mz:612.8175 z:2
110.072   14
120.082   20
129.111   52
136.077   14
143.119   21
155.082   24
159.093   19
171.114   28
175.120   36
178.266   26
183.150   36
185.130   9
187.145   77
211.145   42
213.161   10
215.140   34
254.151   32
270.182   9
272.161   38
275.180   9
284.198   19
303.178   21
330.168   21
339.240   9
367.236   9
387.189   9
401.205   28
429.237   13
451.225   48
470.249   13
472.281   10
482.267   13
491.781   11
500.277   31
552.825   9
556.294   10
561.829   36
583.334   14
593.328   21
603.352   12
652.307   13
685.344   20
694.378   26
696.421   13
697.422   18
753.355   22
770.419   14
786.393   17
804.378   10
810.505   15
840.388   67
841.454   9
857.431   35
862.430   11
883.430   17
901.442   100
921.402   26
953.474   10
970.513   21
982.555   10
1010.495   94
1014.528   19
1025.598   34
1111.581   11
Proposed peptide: TLGLSTSFDAGR
P(correct): 99%
Other candidates: -
Matched intensity: 33%; Protein match: Hypothetical conserved protein (RHE_CH01844, Q2K950); Location: 201-212; Taxon: Rhizobium etli; Order not fixed by the main ion series: T1-L2, S7-D9, A10-G11
Annotation: y1 175.120, y3 303.178, y6 652.307, y7 753.355, y8 840.388, y9 953.474, y10 1010.495, b2 215.140, b3 272.161, b5 472.281, b3-H2O 254.151, b4-H2O 367.236, a2 187.145, int. LGL 284.198, Imm-F 120.082

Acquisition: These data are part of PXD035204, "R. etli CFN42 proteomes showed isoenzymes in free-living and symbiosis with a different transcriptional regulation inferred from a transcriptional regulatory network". Species: Rhizobium etli CFN 42. The sample: strain: CFN42; material: bacteroids from root nodules; setting: symbiosis with Phaseolus vulgaris; time: 18 days post-inoculation. Proteins were subjected to digestion with trypsin. Acquired on LTQ with HCD.